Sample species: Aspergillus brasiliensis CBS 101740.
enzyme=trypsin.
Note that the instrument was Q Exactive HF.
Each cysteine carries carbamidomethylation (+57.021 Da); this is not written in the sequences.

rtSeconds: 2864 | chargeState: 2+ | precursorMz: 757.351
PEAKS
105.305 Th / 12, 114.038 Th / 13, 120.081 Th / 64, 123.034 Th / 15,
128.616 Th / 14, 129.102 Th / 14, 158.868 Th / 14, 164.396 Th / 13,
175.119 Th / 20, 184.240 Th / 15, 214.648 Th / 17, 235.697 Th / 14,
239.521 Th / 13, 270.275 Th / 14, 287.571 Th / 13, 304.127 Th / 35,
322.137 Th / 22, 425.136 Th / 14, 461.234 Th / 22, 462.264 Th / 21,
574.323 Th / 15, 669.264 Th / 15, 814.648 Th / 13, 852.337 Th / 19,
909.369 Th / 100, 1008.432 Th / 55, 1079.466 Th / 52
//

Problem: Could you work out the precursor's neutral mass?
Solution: 1512.687 Da = 2 × (m/z − 1.00728).

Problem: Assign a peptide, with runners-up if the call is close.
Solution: SSFLAVGCDDSTVR
Estimated probability: 99%

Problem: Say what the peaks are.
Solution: 120.081: imm(F); 175.119: y1; 304.127: b3-H2O; 322.137: b3; 462.264: y4; 852.337: y7; 909.369: y8; 1008.432: y9; 1079.466: y10

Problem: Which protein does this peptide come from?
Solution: Pre-mRNA-splicing factor RSE1 (ASPBRDRAFT_205603, A0A1L9UNL8), residues 618 to 631.

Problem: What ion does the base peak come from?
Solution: m/z 909.369 represents y8, namely the last 8 residues (GCDDSTVR), charge 1+.